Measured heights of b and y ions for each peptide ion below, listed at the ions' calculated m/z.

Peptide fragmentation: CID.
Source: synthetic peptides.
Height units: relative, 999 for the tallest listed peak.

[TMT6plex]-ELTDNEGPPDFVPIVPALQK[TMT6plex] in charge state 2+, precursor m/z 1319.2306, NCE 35
376.276 90 y1
472.297 80 b2
504.334 100 y2
573.345 20 b3
617.418 180 y3
670.929 10 y10++
688.456 470 y4
785.508 999 y5
802.414 110 b5
825.495 20 y13++
884.577 270 y6
918.527 30 y15++
931.457 310 b6
988.478 340 b7
997.661 60 y7
1033.062 10 y17++
1083.586 30 y18++
1085.531 50 b8
1094.714 939 y8
1182.584 20 b9
1193.782 120 y9
1297.611 500 b10
1340.850 240 y10
1444.679 220 b11
1455.877 60 y11
1543.748 460 b12
1552.930 50 y12
1640.801 40 b13
1649.983 150 y13
1707.004 180 y14
1753.885 130 b14
1836.047 100 y15
1852.953 270 b15
1950.006 110 b16

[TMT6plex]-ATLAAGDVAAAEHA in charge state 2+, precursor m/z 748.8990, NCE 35
227.114 90 y2
301.207 60 b1
356.156 60 y3
392.185 20 y8++
402.255 40 b2
427.194 80 y4
491.733 20 y11++
498.231 110 y5
515.339 100 b3
569.268 110 y6
586.376 150 b4
598.799 20 y13++
657.413 120 b5
668.336 380 y7
704.375 999 b13++
714.435 190 b6
829.462 509 b7
840.385 60 y9
911.422 70 y10
928.530 210 b8
982.459 70 y11
999.567 270 b9
1070.604 310 b10
1095.543 30 y12
1141.641 260 b11
1196.591 50 y13
1270.684 709 b12

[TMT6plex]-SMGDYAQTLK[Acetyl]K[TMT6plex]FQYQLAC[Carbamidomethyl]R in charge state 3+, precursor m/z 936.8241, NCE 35
317.202 60 b1
335.150 20 y2
406.187 50 y3
448.243 60 b2
505.264 60 b3
519.271 80 y4
543.263 10 y8++
620.291 679 b4
647.329 90 y5
683.847 30 b10++
721.892 80 y9++
783.354 180 b5
806.945 60 y10++
810.393 180 y6
854.392 180 b6
862.476 420 b11++
863.487 360 y11++
914.011 70 y12++
938.451 50 y7
978.040 100 y13++
982.450 280 b7
1000.040 350 b13++
1013.559 110 y14++
1081.571 190 b14++
1083.498 80 b8
1085.520 300 y8
1095.091 999 y15++
1145.601 290 b15++
1152.604 60 y16++
1181.115 100 y17++
1196.582 70 b9
1202.143 200 b16++
1237.661 150 b17++
1246.635 190 y18++
1317.677 260 b18++
1366.687 70 b10
1442.778 90 y9
1612.883 50 y10
1725.967 20 y11

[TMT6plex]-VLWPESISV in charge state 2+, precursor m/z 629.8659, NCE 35
205.118 259 y2
318.202 37 y3
329.239 74 b1
405.234 74 y4
442.323 555 b2
817.409 74 y7
854.497 222 b5
930.493 37 y8
941.529 296 b6
1054.613 999 b7

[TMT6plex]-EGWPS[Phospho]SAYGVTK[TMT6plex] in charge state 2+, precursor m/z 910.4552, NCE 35
359.213 150 b1
376.276 260 y1
416.234 210 b2
477.323 220 y2
477.777 60 y7++
561.276 40 y8++
576.392 90 y3
602.314 969 b3
609.802 40 y9++
633.413 190 y4
699.366 100 b4
702.842 30 y10++
731.352 30 y11++
796.477 290 y5
866.365 999 b5
867.514 500 y6
953.397 40 b6
954.546 529 y7
1024.434 110 b7
1121.544 500 y8
1187.497 90 b8
1218.597 390 y9
1244.519 50 b9
1343.587 90 b10
1404.676 20 y10
1444.635 80 b11
1461.698 70 y11

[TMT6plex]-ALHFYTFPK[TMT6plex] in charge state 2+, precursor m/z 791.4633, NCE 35
301.207 230 b1
376.276 260 y1
414.291 400 b2
473.328 999 y2
551.350 450 b3
555.303 20 b7++
584.821 30 y7++
620.397 300 y3
698.419 460 b4
721.445 370 y4
861.482 350 b5
884.508 609 y5
962.530 150 b6
1031.576 539 y6
1109.598 270 b7
1168.635 410 y7
1206.651 30 b8
1281.719 80 y8

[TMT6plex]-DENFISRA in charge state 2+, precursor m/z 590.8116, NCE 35
246.156 20 y2
333.188 60 y3
345.197 430 b1
446.272 140 y4
474.240 360 b2
546.288 999 b7++
707.383 400 y6
735.351 589 b4
836.426 420 y7
848.435 519 b5
935.467 180 b6

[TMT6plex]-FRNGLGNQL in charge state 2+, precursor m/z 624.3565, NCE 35
260.160 11 y2
352.706 22 b4++
377.239 34 b1
409.248 34 b5++
437.758 34 b6++
494.780 247 b7++
533.340 56 b2
544.309 326 y5
558.809 999 b8++
601.330 79 y6
647.383 34 b3
704.404 22 b4
715.373 11 y7
817.488 56 b5
871.474 56 y8
874.510 45 b6
988.553 79 b7